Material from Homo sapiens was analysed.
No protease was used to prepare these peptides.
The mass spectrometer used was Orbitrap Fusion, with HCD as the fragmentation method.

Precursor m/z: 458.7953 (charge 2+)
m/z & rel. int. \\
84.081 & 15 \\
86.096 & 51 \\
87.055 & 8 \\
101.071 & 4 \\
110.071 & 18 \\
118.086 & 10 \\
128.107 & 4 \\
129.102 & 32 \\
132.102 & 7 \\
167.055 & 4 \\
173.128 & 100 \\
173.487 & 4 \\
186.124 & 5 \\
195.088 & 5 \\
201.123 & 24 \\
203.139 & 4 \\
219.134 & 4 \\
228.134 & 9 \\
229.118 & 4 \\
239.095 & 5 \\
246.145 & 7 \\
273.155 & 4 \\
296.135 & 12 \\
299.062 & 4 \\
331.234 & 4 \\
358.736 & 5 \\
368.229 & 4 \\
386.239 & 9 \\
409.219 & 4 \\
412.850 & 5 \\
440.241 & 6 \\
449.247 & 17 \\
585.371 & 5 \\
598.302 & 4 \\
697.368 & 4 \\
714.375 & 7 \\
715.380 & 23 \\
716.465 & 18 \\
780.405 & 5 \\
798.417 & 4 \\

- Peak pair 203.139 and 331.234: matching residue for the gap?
  With a residue mass of 128.095, lysine (K) matches the gap of 128.095.

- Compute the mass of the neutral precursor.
  First m/z − 1.00728, then × 2: 915.576 Da.

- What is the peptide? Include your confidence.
  1. SLSGKLKAL, 98%

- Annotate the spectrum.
  132.102 y1; 203.139 y2; 331.234 y3; 716.465 y7; 358.736 y7++; 201.123 b2; 228.134 b5-H2O++; 173.128 a2; 186.124 internal-GK; 273.155 internal-SGK; 386.239 internal-LSGK; 84.081 immonium K-NH3; 86.096 immonium L/I

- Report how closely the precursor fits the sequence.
  Error +0.8 ppm vs. calculated m/z 458.7949.

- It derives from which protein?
  Protein C10 (C12orf57, Q99622), residues 97 to 105.

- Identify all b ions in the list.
  b2.